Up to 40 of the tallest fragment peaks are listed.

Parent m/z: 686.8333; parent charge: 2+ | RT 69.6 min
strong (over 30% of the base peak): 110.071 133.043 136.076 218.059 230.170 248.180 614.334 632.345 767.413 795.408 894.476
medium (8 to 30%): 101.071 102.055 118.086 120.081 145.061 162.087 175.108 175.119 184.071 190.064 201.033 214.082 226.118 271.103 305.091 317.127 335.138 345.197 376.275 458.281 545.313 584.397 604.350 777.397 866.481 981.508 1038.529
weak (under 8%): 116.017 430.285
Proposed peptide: [TMT6plex]-DLSSYVSGC[Carbamidomethyl]GV - near certain, 99%
Modified residues: a TMT 6/10/11-plex tag on the N-terminus and carbamidomethylation on C9 | Precursor mass error: -1.7 ppm | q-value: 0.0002 | Protein match: lysozyme (LOC109202849, A0A669CBQ5) | Measured neutral mass: 1371.652 Da | Stretches of unproven order: none
Matched peaks: 118.09: y1, 133.04: imm. C(cam), 136.08: imm. Y, 145.06: internal SG, 175.11: y2, 190.06: internal GC[Carbamidomethyl]-CO, 218.06: internal GC[Carbamidomethyl], 230.17: whole tag, 305.09: internal SGC[Carbamidomethyl], 317.13: y3-H2O, 335.14: y3, 345.20: b1, 430.29: a2, 458.28: b2, 545.31: b3, 604.35: a4, 614.33: b4-H2O, 632.35: b4, 767.41: a5, 777.40: b5-H2O, 795.41: b5, 866.48: a6, 894.48: b6, 981.51: b7, 1038.53: b8

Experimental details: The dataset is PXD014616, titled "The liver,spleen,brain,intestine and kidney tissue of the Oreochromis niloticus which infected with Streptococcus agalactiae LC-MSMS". The sample originates from Oreochromis niloticus niloticus. Conditions of this sample: fraction: 10. The peptides result from digestion with trypsin. The fragmentation method was HCD, and the measurements were made on Q Exactive.